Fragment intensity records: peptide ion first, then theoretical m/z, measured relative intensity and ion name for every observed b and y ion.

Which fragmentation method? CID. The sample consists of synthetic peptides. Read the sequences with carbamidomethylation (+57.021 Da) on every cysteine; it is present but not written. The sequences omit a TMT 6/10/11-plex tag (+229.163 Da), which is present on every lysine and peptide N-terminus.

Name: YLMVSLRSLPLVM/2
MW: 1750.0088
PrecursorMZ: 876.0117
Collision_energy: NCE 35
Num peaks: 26
393.234 11 b1
459.264 4 y4
506.318 14 b2
546.826 7 b7 2+
557.836 1 y10 2+
572.348 2 y5
590.341 8 b8 2+
637.358 17 b3
646.884 37 b9 2+
659.380 1 y6
695.410 14 b10 2+
736.427 14 b4
751.952 87 b11 2+
801.486 100 b12 2+
815.481 9 y7
823.459 10 b5
928.565 5 y8
936.543 6 b6
1015.597 16 y9
1092.644 3 b7
1114.665 14 y10
1179.676 2 b8
1245.706 15 y11
1292.760 14 b9
1358.790 16 y12
1502.897 4 b11

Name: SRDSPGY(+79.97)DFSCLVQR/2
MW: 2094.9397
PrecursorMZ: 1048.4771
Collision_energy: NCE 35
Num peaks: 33
317.202 2 b1
402.246 4 y3
473.303 14 b2
515.330 5 y4
588.330 60 b3
634.263 3 y9 2+
662.773 9 y10 2+
675.362 18 y5
711.300 1 y11 2+
754.816 3 y12 2+
762.393 11 y6
772.415 6 b5
791.316 4 b11 2+
812.329 2 y13 2+
829.437 6 b6
847.858 4 b12 2+
890.380 8 y14 2+
897.392 6 b13 2+
909.461 100 y7
961.421 8 b14 2+
1024.488 20 y8
1072.466 4 b7
1187.493 46 b8
1267.518 2 y9
1324.539 16 y10
1334.562 4 b9
1421.594 22 y11
1508.624 57 y12
1623.651 9 y13
1694.708 2 b12
1779.752 1 y14
1793.777 5 b13
1921.835 8 b14

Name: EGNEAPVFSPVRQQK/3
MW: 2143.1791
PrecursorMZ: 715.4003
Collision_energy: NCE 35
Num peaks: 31
359.213 16 b1
376.276 16 y1
394.751 2 y4 2+
416.234 5 b2
492.811 14 y6 2+
504.334 12 y2
530.277 16 b3
536.327 7 y7 2+
609.861 12 y8 2+
632.393 23 y3
659.320 67 b4
707.922 21 y10 2+
730.357 63 b5
743.441 100 y11 2+
756.904 21 b12 2+
788.494 2 y4
807.962 16 y12 2+
820.933 9 b13 2+
827.410 7 b6
864.983 14 y13 2+
884.963 16 b14 2+
893.494 95 y14 2+
926.478 26 b7
984.615 26 y6
1071.647 12 y7
1073.547 14 b8
1160.578 14 b9
1218.716 5 y8
1257.631 5 b10
1356.700 2 b11
1414.837 7 y10

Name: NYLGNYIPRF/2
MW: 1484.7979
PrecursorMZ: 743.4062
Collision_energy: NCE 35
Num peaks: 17
322.187 2 y2
344.213 24 b1
419.240 29 y3
507.276 35 b2
532.324 10 y4
620.361 29 b3
660.867 80 b9 2+
677.382 9 b4
695.388 10 y5
791.425 30 b5
809.430 8 y6
866.452 47 y7
954.488 69 b6
979.536 38 y8
1067.572 100 b7
1142.599 30 y9
1164.625 2 b8

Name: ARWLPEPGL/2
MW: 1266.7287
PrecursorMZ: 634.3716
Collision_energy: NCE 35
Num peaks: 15
286.176 36 y3
378.740 4 b4 2+
415.219 3 y4
427.266 10 b5 2+
457.308 4 b2
491.787 100 b6 2+
512.271 6 y5
540.314 16 b7 2+
568.824 21 b8 2+
625.356 12 y6
643.388 2 b3
756.472 24 b4
853.525 1 b5
967.536 1 y8
982.567 52 b6

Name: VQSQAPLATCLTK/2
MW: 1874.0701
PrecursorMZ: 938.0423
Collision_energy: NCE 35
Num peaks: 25
329.239 10 b1
376.276 11 y1
457.297 12 b2
477.323 11 y2
544.329 9 b3
566.833 1 y8 2+
590.407 7 y3
672.388 49 b4
743.425 75 b5
750.438 15 y4
840.478 4 b6
851.486 21 y5
922.523 15 y6
953.562 11 b7
1024.599 14 b8
1035.607 4 y7
1125.646 8 b9
1132.660 100 y8
1203.697 29 y9
1285.677 4 b10
1331.755 8 y10
1398.761 7 b11
1418.787 19 y11
1499.809 9 b12
1546.846 16 y12

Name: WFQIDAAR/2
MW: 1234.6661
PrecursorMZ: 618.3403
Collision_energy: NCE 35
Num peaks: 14
175.119 4 y1
246.156 1 y2
317.193 65 y3
416.250 15 b1
432.220 3 y4
545.304 4 y5
563.318 10 b2
673.363 8 y6
691.377 20 b3
804.461 8 b4
820.431 26 y7
919.488 100 b5
990.525 11 b6
1061.562 13 b7